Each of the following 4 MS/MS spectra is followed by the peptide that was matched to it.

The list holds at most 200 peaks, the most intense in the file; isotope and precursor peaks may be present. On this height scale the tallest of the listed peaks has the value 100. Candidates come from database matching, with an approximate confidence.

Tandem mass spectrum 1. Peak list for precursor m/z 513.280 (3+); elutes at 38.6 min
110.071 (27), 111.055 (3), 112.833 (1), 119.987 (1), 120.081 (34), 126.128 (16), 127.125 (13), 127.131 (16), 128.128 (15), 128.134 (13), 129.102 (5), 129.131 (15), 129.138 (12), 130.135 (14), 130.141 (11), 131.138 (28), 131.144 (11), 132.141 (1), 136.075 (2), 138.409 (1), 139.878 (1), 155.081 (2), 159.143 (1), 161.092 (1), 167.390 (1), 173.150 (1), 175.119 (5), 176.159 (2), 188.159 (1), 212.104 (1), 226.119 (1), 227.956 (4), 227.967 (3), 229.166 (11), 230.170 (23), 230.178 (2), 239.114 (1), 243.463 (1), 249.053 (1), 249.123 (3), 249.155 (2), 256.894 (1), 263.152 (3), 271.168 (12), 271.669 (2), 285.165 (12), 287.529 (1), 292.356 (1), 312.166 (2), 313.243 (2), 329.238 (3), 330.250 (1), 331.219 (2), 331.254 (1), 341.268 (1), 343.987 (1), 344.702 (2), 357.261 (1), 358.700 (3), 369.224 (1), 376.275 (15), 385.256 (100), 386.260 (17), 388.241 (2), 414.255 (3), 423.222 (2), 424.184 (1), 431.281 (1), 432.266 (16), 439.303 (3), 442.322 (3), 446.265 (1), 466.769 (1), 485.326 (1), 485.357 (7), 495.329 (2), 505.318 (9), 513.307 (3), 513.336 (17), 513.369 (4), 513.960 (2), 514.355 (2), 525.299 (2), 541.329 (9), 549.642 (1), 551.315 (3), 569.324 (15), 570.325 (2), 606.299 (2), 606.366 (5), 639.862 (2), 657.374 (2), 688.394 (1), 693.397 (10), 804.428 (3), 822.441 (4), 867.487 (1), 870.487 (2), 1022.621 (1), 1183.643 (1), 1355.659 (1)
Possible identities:
1. [TMT6plex]-TTHFESTEK[TMT6plex] - 0.99
Matched intensity: 56%; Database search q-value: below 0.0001; Measured neutral mass: 1536.818 Da; Stretches of unproven order: none
Assigned peaks:
110.071,H immonium
120.081,F immonium
126.128,reporter ion
127.125,reporter ion
127.131,reporter ion
128.128,reporter ion
128.134,reporter ion
129.131,reporter ion
129.138,reporter ion
130.135,reporter ion
130.141,reporter ion
131.138,reporter ion
131.144,reporter ion
132.141,reporter ion 13C
230.170,intact tag
239.114,int TH
285.165,b3 2+
331.219,b1
358.700,b4 2+
376.275,y1
414.255,b2-H2O
423.222,b5 2+
432.266,b2
505.318,y2
541.329,a3
551.315,b3-H2O
569.324,b3
570.325,b3 13C
606.366,y3
693.397,y4
804.428,y5-H2O
822.441,y5

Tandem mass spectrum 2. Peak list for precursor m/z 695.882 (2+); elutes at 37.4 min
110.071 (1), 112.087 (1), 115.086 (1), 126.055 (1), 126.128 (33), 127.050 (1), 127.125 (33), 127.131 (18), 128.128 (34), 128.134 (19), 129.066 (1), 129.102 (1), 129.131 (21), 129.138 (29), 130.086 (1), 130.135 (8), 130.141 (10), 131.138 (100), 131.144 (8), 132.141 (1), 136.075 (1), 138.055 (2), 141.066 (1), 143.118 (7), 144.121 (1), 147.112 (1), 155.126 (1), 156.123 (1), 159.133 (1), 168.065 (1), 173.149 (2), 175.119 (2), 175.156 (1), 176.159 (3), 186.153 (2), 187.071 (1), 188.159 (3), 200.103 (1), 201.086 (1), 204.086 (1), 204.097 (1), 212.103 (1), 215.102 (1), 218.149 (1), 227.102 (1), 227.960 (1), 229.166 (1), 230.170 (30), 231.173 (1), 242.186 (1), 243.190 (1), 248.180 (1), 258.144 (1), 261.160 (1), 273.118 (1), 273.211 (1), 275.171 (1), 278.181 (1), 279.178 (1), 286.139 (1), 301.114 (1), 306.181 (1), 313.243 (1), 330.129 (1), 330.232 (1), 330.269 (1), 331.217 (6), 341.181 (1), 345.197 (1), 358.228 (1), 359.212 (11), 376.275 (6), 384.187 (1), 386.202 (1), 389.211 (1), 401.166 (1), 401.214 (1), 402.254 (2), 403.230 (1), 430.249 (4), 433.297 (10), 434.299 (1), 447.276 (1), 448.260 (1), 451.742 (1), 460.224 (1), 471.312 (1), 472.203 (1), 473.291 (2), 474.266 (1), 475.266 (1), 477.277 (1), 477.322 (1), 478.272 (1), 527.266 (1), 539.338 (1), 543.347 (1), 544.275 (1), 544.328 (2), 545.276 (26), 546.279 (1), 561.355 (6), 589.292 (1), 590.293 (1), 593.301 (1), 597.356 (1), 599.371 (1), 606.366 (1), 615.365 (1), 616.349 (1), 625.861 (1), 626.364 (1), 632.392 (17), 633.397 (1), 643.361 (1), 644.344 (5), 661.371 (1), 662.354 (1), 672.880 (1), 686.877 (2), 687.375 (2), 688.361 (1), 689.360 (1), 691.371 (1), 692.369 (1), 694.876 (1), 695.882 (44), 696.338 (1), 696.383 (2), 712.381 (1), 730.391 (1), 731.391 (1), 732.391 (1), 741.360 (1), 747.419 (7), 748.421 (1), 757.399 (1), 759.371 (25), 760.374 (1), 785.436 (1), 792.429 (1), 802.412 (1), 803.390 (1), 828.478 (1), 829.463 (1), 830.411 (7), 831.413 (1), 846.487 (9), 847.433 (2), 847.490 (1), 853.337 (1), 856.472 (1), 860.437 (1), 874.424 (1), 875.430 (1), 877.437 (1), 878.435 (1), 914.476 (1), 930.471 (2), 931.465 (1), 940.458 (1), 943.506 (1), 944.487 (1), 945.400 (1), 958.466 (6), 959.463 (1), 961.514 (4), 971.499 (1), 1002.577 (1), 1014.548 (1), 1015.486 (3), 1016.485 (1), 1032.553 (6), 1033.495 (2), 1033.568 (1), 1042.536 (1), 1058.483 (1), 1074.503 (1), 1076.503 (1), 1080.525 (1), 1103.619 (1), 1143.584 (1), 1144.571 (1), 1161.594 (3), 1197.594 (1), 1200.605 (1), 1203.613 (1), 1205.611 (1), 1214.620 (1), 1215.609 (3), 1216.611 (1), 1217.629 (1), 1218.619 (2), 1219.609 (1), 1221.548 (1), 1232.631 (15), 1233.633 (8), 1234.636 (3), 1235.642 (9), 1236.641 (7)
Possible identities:
1. [TMT6plex]-EADVDAQGK[TMT6plex] - 0.99
Matched intensity: 81%; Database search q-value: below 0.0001; Measured neutral mass: 1389.749 Da; Stretches of unproven order: none
Assigned peaks:
126.128,reporter ion
127.125,reporter ion
127.131,reporter ion
128.128,reporter ion
128.134,reporter ion
129.131,reporter ion
129.138,reporter ion
130.135,reporter ion
130.141,reporter ion
131.138,reporter ion
131.144,reporter ion
132.141,reporter ion 13C
187.071,int AD
200.103,int AQ
215.102,int DV
230.170,intact tag
231.173,intact tag 13C
286.139,int ADV
330.129,int DVD
331.217,a1
359.212,b1
376.275,y1
401.166,int ADVD
402.254,a2
430.249,b2
433.297,y2
434.299,y2 13C
527.266,b3-H2O
543.347,y3-H2O
544.328,y3-NH3
545.276,b3
546.279,b3 13C
561.355,y3
615.365,y4-NH3
616.349,a4
632.392,y4
633.397,y4 13C
644.344,b4
686.877,p-H2O 2+
687.375,p-H2O 2+ 13C
695.882,p 2+
696.383,p 2+ 13C
730.391,y5-NH3
731.391,y5-NH3 13C
732.391,y5-NH3 13C2
741.360,b5-H2O
747.419,y5
748.421,y5 13C
759.371,b5
760.374,b5 13C
802.412,a6
828.478,y6-H2O
829.463,y6-NH3
830.411,b6
831.413,b6 13C
846.487,y6
847.490,y6 13C
930.471,a7
940.458,b7-H2O
943.506,y7-H2O
944.487,y7-NH3
958.466,b7
959.463,b7 13C
961.514,y7
1014.548,y8-H2O
1015.486,b8
1016.485,b8 13C
1032.553,y8

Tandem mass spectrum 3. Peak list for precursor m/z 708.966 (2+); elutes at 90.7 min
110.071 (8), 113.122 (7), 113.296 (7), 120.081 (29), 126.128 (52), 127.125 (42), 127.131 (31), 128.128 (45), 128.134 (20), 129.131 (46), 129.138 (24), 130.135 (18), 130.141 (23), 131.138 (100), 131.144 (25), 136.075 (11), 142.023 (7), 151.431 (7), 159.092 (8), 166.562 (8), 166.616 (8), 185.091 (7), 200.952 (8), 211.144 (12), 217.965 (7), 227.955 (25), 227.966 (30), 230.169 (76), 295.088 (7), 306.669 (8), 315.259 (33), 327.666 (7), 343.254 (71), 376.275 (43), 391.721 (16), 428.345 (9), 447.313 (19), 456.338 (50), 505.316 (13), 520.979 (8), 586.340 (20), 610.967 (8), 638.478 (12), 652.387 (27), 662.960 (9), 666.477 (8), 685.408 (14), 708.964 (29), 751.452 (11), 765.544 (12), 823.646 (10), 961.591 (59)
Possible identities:
1. [TMT6plex]-LLPLVFEK[TMT6plex] - 0.99
Matched intensity: 77%; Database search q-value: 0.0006; Measured neutral mass: 1415.917 Da; Stretches of unproven order: P3-L4
Assigned peaks:
120.081,F immonium
126.128,reporter ion
127.125,reporter ion
127.131,reporter ion
128.128,reporter ion
128.134,reporter ion
129.131,reporter ion
129.138,reporter ion
130.135,reporter ion
130.141,reporter ion
131.138,reporter ion
131.144,reporter ion
211.144,int LP
230.169,intact tag
315.259,a1
343.254,b1
376.275,y1
428.345,a2
456.338,b2
505.316,y2
638.478,a4
652.387,y3
666.477,b4
708.964,p 2+
751.452,y4
765.544,b5
961.591,y6

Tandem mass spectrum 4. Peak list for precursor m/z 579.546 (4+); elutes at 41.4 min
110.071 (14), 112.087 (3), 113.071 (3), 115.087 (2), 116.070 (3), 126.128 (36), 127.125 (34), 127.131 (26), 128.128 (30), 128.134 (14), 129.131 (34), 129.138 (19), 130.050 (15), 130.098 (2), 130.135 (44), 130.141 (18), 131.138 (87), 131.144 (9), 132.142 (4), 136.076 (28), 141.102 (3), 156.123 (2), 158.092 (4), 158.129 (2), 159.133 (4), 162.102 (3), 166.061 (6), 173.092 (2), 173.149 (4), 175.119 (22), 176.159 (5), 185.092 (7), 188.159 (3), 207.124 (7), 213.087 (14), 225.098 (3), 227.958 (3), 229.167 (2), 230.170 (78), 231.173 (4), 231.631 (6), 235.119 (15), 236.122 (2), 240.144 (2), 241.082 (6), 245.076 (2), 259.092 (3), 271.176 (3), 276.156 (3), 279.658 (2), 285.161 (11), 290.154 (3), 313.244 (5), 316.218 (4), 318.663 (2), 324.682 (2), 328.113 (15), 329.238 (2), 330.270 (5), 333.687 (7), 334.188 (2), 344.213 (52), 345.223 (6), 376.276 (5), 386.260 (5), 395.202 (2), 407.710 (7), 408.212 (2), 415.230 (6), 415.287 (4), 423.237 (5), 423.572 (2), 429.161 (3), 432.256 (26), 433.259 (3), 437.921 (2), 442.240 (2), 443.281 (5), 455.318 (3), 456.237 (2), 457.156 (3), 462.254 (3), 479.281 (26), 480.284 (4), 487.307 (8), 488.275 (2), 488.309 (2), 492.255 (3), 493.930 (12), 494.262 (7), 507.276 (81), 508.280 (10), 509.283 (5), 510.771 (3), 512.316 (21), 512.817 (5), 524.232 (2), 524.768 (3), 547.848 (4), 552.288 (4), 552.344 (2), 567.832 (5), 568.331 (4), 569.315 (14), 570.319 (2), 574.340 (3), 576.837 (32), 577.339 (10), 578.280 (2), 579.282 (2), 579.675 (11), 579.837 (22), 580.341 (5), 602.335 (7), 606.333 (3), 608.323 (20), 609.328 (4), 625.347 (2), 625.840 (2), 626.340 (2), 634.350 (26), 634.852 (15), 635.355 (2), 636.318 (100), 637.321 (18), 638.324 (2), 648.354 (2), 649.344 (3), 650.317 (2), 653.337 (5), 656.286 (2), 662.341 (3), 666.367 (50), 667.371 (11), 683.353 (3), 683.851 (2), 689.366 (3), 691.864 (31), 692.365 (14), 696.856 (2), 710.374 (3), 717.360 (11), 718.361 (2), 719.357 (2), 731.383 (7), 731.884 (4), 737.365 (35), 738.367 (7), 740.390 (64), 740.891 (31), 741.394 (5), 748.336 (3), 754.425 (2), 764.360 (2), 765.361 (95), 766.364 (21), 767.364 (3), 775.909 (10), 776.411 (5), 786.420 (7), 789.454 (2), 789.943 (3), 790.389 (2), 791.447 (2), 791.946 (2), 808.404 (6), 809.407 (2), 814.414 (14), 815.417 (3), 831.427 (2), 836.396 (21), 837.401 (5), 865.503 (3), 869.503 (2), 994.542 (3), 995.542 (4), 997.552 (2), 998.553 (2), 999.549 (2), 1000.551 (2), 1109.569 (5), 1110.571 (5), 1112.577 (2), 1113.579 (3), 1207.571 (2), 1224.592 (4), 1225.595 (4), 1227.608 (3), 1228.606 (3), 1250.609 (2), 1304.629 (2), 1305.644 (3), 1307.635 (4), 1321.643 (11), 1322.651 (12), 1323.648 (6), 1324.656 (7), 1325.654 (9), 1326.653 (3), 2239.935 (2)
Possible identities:
1. [TMT6plex]-NYEEAPDDEK[TMT6plex]PHSGLR - 0.99
Matched intensity: 83%; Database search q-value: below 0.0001; Measured neutral mass: 2314.155 Da; Stretches of unproven order: G14-L15
Assigned peaks:
110.071,H immonium
112.087,R-NH3 immonium
126.128,reporter ion
127.125,reporter ion
127.131,reporter ion
128.128,reporter ion
128.134,reporter ion
129.131,reporter ion
129.138,reporter ion
130.135,reporter ion
130.141,reporter ion
131.138,reporter ion
131.144,reporter ion
132.142,reporter ion 13C
136.076,Y immonium
158.092,y1-NH3
175.119,y1
185.092,int PD-CO
207.124,int PH-CO
213.087,int PD
225.098,int HS
230.170,intact tag
231.173,intact tag 13C
235.119,int PH
236.122,int PH 13C
241.082,int EE-H2O
245.076,int DE
259.092,int EE
271.176,y2-NH3
276.156,y5-H2O 2+
285.161,y5 2+
316.218,a1
324.682,y6-H2O 2+
328.113,int PDD
333.687,y6 2+
334.188,y6 2+ 13C
344.213,b1
345.223,y3
395.202,int HSGL
415.230,y4-NH3
423.237,y9 3+
423.572,y9 3+ 13C
432.256,y4
433.259,y4 13C
455.318,int K[TMT6plex]P
457.156,int PDDE
479.281,a2
480.284,a2 13C
487.307,int EK[TMT6plex]
488.309,int EK[TMT6plex] 13C
492.255,int PHSGL
493.930,y11 3+
494.262,y11 3+ 13C
507.276,b2
508.280,b2 13C
509.283,b2 13C2
512.316,y7 2+
512.817,y7 2+ 13C
552.288,y5-NH3
567.832,y8-H2O 2+
568.331,y8-H2O 2+ 13C
569.315,y5
570.319,y5 13C
576.837,y8 2+
577.339,y8 2+ 13C
602.335,int DEK[TMT6plex]
608.323,a3
609.328,a3 13C
625.347,y9-H2O 2+
625.840,y9-NH3 2+
626.340,y9-NH3 2+ 13C
634.350,y9 2+
634.852,y9 2+ 13C
635.355,y9 2+ 13C2
636.318,b3
637.321,b3 13C
638.324,b3 13C2
648.354,y6-H2O
649.344,y6-NH3
666.367,y6
667.371,y6 13C
683.353,y10-NH3 2+
683.851,y10-NH3 2+ 13C
691.864,y10 2+
692.365,y10 2+ 13C
717.360,int DDEK[TMT6plex]
718.361,int DDEK[TMT6plex] 13C
731.383,y11-H2O 2+
731.884,y11-H2O 2+ 13C
737.365,a4
738.367,a4 13C
740.390,y11 2+
740.891,y11 2+ 13C
741.394,y11 2+ 13C2
748.336,b4-NH3
765.361,b4
766.364,b4 13C
767.364,b4 13C2
775.909,y12 2+
776.411,y12 2+ 13C
808.404,a5
809.407,a5 13C
814.414,int PDDEK[TMT6plex]
815.417,int PDDEK[TMT6plex] 13C
831.427,y13-H2O 2+
836.396,b5
837.401,b5 13C

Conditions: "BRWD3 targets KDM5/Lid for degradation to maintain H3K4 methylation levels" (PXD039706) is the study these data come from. Sample species: Drosophila melanogaster. The study asks how the Cul4-DDB1 substrate receptor BRWD3 controls H3K4 methylation in Drosophila. Anti-HA immunoprecipitates from embryos expressing BRWD3-HA and from Oregon-R control embryos (three biological replicates each) were TMT-labelled, pooled and analysed together to find BRWD3 interactors. Digestion protease: trypsin. Peptides were fragmented with HCD and the spectra were recorded on Orbitrap Fusion.